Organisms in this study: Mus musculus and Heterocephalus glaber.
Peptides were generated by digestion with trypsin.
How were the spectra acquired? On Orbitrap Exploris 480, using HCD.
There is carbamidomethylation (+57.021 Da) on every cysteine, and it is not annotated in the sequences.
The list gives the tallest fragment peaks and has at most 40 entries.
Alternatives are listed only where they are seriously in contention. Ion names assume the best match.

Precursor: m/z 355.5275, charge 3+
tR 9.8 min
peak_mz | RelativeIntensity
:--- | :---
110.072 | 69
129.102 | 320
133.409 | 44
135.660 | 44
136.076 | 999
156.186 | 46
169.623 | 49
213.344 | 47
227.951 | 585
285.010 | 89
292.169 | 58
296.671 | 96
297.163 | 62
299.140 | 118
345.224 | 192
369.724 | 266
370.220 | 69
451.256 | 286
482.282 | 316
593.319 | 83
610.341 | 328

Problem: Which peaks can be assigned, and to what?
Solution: 110.072 (Imm-H), 136.076 (Imm-Y), 297.163 (y5-NH3++), 299.140 (a2), 345.224 (y3), 369.724 (y6++), 451.256 (y7++), 482.282 (y4), 593.319 (y5-NH3), 610.341 (y5)

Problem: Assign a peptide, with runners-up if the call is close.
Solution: YYKQHGIR
Estimated probability: 0.99
Other possibilities: none in contention

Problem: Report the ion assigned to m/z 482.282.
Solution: Identity of m/z 482.282: y4 - the last 4 residues (HGIR), charge 1+.